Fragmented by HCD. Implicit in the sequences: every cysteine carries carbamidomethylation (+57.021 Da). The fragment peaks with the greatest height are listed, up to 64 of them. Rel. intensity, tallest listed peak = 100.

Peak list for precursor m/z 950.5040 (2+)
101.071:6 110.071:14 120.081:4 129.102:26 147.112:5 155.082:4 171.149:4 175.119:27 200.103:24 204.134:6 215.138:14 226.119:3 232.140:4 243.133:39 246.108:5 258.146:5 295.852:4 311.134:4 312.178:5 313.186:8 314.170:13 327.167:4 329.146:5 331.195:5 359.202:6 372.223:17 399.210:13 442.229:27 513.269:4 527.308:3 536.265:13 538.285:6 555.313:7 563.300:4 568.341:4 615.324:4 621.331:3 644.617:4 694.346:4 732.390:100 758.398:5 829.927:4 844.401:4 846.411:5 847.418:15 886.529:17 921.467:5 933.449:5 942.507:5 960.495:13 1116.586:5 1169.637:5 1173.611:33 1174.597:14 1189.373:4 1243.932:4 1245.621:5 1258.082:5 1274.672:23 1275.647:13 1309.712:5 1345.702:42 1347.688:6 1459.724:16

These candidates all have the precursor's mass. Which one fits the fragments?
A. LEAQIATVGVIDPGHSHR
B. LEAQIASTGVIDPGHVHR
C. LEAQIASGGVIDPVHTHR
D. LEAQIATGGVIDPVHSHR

D fits best.

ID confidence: 0.99
Marked peaks: 101.071: Imm-Q | 110.071: Imm-H | 175.119: y1+ | 200.103: internal AQ | 215.138: a2+ | 243.133: b2+ | 311.134: internal EAQ-H2O | 312.178: y2+ | 313.186: internal AQI | 314.170: b3+ | 329.146: internal EAQ | 399.210: y3+ | 442.229: b4+ | 536.265: y4+ | 538.285: b5-NH3+ | 555.313: b5+ | 732.390: y6+ | 847.418: y7+ | 960.495: y8+ | 1116.586: y10+ | 1173.611: y11+ | 1274.672: y12+ | 1345.702: y13+